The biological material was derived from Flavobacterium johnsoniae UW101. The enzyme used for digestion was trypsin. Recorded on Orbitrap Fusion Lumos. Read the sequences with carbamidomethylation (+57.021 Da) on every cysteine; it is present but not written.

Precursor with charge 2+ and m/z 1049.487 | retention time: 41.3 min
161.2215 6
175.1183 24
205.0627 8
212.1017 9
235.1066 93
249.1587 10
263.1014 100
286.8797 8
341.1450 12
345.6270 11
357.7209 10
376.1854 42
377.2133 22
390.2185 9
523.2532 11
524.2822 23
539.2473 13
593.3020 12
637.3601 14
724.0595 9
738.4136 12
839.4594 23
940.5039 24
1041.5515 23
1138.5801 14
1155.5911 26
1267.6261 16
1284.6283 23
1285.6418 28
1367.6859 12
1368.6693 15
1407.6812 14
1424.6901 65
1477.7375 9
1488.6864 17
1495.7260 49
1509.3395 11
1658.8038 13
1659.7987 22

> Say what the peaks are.
y1 +R	175.1183
y3 +TT	377.2133
y4 +F	524.2822
y5 +L	637.3601
y6 +T	738.4136
y7 +T	839.4594
y8 +T	940.5039
y9 +T	1041.5515
y10 +N	1155.5911
y11 +E	1284.6283
y13 +GM[+15.9949]	1488.6864
b2 +DF	263.1014
b3 +L	376.1854
b4 +Y	539.2473
y10-NH3	1138.5801
y13-CH4SO	1424.6901
y14-CH4SO	1495.7260
y15-CH4SO	1658.8038
a2	235.1066
int(GM[+15.9949])	205.0627
y11 isotope	1285.6418
y15-CH4SO isotope	1659.7987

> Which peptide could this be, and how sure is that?
DFLYAGM[+15.9949]ENTTTTLFTTR
P(correct): 99%

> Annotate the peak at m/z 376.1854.
The peak at m/z 376.1854 is assigned to b3, which represents the first 3 residues (DFL), charge 1+.

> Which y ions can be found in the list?
y1, y3, y4, y5, y6, y7, y8, y9, y10, y11 and y13.

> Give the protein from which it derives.
Aminopeptidase N (Fjoh_2928, A5FFR3), residues 254 to 271.